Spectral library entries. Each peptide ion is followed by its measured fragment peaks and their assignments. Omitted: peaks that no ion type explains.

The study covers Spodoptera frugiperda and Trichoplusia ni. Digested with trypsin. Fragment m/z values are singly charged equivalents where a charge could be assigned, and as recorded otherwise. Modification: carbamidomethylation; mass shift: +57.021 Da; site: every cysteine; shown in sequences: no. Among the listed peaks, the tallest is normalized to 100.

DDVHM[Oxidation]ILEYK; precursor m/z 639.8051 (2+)
110.072 61 imm. H
129.102 46 y1-H2O
130.087 32 y1-NH3
136.076 100 imm. Y
147.113 46 y1
203.067 4 a2
231.061 10 b2
237.135 7 internal-VH
285.101 4 internal-HM[Oxidation]
292.165 5 y2-H2O
310.176 42 y2
421.212 8 y3-H2O
439.197 4 a4
467.188 16 b4
550.225 10 b5-CH4SO
552.307 5 y4
614.222 14 b5
663.310 7 b6-CH4SO
665.393 6 y5
727.308 9 b6
748.427 17 y6-CH4SO
776.392 15 b7-CH4SO
812.421 5 y6
840.395 7 b7
885.485 27 y7-CH4SO
905.438 7 b8-CH4SO
949.484 13 y7
Confidence in the match: confident

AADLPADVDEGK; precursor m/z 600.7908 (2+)
115.087 19 a2
129.102 6 y1-H2O
130.086 2 y1-NH3
141.102 5 internal-PA-CO
143.082 33 b2
147.113 5 y1
169.097 7 internal-PA
183.149 2 internal-LP-CO
186.124 8 y2-H2O
187.071 3 internal-AD
187.108 2 y2-NH3
201.123 12 internal-DL-CO
204.134 11 y2
211.144 3 internal-LP
215.103 2 internal-DV
229.118 3 internal-DL
230.115 1 a3
245.077 2 internal-DE
258.109 100 b3
284.124 19 internal-PAD
300.154 3 internal-ADL
315.166 8 y3-H2O
326.170 2 internal-DLP
330.129 1 internal-DVD
333.177 10 y3
343.198 9 a4
371.192 2 b4
383.193 6 internal-PADV
397.208 2 internal-ADLP
401.166 2 internal-ADVD
448.204 13 y4
498.220 13 internal-PADVD
547.272 10 y5
627.261 5 internal-PADVDE
662.299 9 y6
733.336 10 y7
812.377 4 y8-H2O
830.389 70 y8
943.473 3 y9
1058.501 3 y10
Confidence in the match: confident

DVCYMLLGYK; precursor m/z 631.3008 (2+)
129.102 15 y1-H2O
130.086 10 y1-NH3
133.043 45 imm. C(cam)
136.075 72 imm. Y
147.113 19 y1
187.107 100 a2
199.180 3 internal-LL-CO
215.102 13 b2
217.136 4 internal-ML-CO
227.175 2 internal-LL
245.132 4 internal-ML
267.116 4 internal-YM-CO
295.110 7 internal-YM
296.106 25 internal-CY-CO
310.175 10 y2
324.100 15 internal-CY
334.175 3 internal-LGY
367.197 30 y3
375.132 7 b3
408.193 6 internal-YML
455.140 22 internal-CYM
480.281 20 y4
568.223 4 internal-CYML
593.365 14 y5
724.410 12 y6
887.467 16 y7
1030.477 2 y8-NH3
1047.498 14 y8
Confidence in the match: confident